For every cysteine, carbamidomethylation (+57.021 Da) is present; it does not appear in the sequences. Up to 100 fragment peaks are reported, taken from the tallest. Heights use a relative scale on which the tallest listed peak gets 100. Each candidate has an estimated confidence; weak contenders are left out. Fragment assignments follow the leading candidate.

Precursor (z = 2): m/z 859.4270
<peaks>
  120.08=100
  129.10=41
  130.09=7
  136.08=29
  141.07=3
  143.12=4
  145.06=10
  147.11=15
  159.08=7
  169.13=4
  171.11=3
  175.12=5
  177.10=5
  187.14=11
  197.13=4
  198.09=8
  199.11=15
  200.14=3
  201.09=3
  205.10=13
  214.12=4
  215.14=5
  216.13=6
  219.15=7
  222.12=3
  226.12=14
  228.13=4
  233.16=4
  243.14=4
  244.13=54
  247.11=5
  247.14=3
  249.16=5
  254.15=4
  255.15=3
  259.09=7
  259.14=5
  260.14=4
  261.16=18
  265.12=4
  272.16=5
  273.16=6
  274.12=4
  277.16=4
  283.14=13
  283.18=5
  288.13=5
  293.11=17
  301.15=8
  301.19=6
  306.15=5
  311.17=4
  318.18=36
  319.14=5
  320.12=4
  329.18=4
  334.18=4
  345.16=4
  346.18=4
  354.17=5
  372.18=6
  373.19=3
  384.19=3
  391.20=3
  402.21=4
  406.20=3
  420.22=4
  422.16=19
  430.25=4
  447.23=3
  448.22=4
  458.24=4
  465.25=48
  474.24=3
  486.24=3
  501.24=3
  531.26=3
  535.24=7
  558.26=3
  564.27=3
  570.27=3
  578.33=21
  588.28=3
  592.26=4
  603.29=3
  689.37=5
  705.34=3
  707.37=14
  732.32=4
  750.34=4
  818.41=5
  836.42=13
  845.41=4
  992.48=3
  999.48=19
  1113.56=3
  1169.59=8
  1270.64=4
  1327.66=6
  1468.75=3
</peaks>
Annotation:
120.08 → imm(F)
129.10 → y1-H2O
130.09 → y1-NH3
136.08 → imm(Y)
141.07 → internal GT-H2O
143.12 → internal GL-CO
145.06 → b2
147.11 → y1
159.08 → internal GT
171.11 → internal GL
177.10 → internal FG-CO
205.10 → internal FG
215.14 → internal EL-CO
216.13 → a3
219.15 → internal VF-CO
226.12 → b3-H2O
243.14 → internal EL
244.13 → b3
247.14 → internal VF
249.16 → internal LY-CO
254.15 → internal TGL-H2O
259.09 → internal EE
261.16 → y2
265.12 → internal YE-CO
272.16 → internal TGL
277.16 → internal LY
288.13 → internal FGT-H2O
293.11 → internal YE
301.15 → y3-NH3
306.15 → internal FGT
318.18 → y3
319.14 → internal FGN
329.18 → internal GTGL
334.18 → internal GLY
354.17 → internal EEL-H2O
372.18 → internal EEL
373.19 → b4-H2O
391.20 → b4
406.20 → internal LYE
420.22 → a5
422.16 → internal YEE
447.23 → y4-H2O
448.22 → b5
465.25 → y4
531.26 → b6-H2O
535.24 → internal LYEE
578.33 → y5
588.28 → b7-H2O
689.37 → y6-H2O
707.37 → y6
818.41 → y7-H2O
836.42 → y7
999.48 → y8
1169.59 → y10
1270.64 → y11
1327.66 → y12
Peptide call: SGVFGTGLYEELFGNK
P(correct): 0.99
Other possibilities: none found
Modifications: none | Precursor error: +2.1 ppm | Backbone bonds with an ion: 13 of 15 | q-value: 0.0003 | Protein's organism: Treponema denticola | Measured neutral mass: 1716.839 Da | Order not fixed by the main ion series: S1-G2, G7-L8

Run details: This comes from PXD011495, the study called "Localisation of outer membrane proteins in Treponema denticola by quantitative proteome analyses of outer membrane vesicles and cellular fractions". The analysed material came from Treponema denticola ATCC 35405. Experimental condition: strain: ATCC 35405. The protein sample was treated with trypsin for digestion. Fragmentation: HCD; instrument: Q Exactive.